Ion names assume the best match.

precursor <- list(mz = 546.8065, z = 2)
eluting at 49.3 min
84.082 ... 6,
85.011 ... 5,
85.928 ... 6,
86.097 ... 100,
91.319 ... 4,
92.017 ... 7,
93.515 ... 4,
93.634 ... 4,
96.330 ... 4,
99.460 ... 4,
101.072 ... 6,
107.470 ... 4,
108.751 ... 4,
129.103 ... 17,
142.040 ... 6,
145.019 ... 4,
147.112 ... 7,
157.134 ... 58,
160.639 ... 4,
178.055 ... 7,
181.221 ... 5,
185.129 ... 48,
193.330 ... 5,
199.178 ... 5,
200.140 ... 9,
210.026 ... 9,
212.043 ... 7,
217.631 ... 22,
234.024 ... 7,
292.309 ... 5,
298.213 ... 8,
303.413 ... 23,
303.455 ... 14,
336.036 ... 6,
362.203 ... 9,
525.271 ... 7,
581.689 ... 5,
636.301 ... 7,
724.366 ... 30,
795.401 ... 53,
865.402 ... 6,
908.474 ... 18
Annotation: 86.097 L/I immonium, 157.134 a2, 795.401 y8, 185.129 b2, 724.366 y7, 908.474 y9, 129.103 y1-H2O, 362.203 y4, 200.140 y2-H2O, 298.213 b3, 147.112 y1, 636.301 y6-NH3, 525.271 y5, 101.072 Q immonium, 84.082 K-NH3 immonium
Sequence: ALIAAQYSGAK - secure, 99%
Mods: none
Monoisotopic mass: 1091.5975 Da
Precursor error: +0.9 ppm
From protein: Elongation factor 1-gamma (Dvir\GJ14227, B4MBU9)
Location: 38-48
Precursor neutral mass: 1091.598 Da
Order not fixed by the main ion series: A1-L2, A5-Q6, S8-A10

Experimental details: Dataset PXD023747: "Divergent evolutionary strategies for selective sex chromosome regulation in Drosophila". Sample from Drosophila virilis. Sample conditions: treatment: FLAG-only control pull-down; extract: anti-FLAG affinity purification, on-bead tryptic digest. The proteins were cleaved with trypsin. Instrument = Q Exactive HF; fragmentation = HCD.